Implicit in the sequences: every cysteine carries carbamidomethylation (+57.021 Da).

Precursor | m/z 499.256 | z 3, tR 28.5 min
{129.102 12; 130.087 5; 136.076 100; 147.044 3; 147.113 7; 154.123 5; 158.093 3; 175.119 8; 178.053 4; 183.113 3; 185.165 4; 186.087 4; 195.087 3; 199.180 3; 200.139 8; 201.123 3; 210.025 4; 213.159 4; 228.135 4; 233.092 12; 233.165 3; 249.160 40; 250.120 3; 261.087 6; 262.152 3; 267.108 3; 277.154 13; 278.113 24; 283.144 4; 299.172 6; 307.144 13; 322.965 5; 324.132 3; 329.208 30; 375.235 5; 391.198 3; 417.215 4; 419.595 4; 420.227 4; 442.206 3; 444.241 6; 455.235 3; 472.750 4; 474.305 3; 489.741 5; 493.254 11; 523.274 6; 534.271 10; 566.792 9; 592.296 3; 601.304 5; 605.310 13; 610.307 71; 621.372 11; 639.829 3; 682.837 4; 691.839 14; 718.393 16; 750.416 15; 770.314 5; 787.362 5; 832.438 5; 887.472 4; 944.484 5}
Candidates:
1) LYSSTGHEFVLSR (99%)
PTMs: none
Monoisotopic mass: 1494.7467 Da
Cleavages seen: 12 of 12
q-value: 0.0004
Organism: Dictyostelium discoideum
Precursor neutral mass: 1494.746 Da
Matched peaks:
{129.102 12 "unknown"; 130.087 5 "unknown"; 136.076 100 "immonium Y"; 147.044 3 "unknown"; 147.113 7 "unknown"; 154.123 5 "unknown"; 158.093 3 "y1-NH3"; 175.119 8 "y1"; 178.053 4 "unknown"; 183.113 3 "internal LS-H2O"; 185.165 4 "internal VL-CO"; 186.087 4 "unknown"; 195.087 3 "internal GH"; 199.180 3 "unknown"; 200.139 8 "unknown"; 201.123 3 "internal LS"; 210.025 4 "unknown"; 213.159 4 "internal VL"; 228.135 4 "unknown"; 233.092 12 "unknown"; 233.165 3 "unknown"; 249.160 40 "a2"; 250.120 3 "unknown"; 261.087 6 "unknown"; 262.152 3 "y2"; 267.108 3 "internal HE"; 277.154 13 "b2"; 278.113 24 "unknown"; 283.144 4 "unknown"; 299.172 6 "unknown"; 307.144 13 "unknown"; 322.965 5 "unknown"; 324.132 3 "internal GHE"; 329.208 30 "unknown"; 375.235 5 "y3"; 391.198 3 "unknown"; 417.215 4 "unknown"; 419.595 4 "unknown"; 420.227 4 "unknown"; 442.206 3 "unknown"; 444.241 6 "y7²⁺"; 455.235 3 "unknown"; 472.750 4 "y8²⁺"; 474.305 3 "y4"; 489.741 5 "unknown"; 493.254 11 "prec-H2O³⁺"; 523.274 6 "y9²⁺"; 534.271 10 "unknown"; 566.792 9 "y10²⁺"; 592.296 3 "unknown"; 601.304 5 "y11-H2O²⁺"; 605.310 13 "unknown"; 610.307 71 "y11²⁺"; 621.372 11 "y5"; 639.829 3 "unknown"; 682.837 4 "y12-H2O²⁺"; 691.839 14 "y12²⁺"; 718.393 16 "unknown"; 750.416 15 "y6"; 770.314 5 "unknown"; 787.362 5 "unknown"; 832.438 5 "unknown"; 887.472 4 "y7"; 944.484 5 "unknown"}

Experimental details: The origin of the sample is Dictyostelium discoideum. Conditions of this sample: strain: AX3; genotype: wild type; treatment: immunoprecipitation with anti-O-Ser-fucose antibody; extract: anti-FOS immunoprecipitate. Digestion enzyme: trypsin. Spectra were recorded on Q Exactive Plus using HCD fragmentation.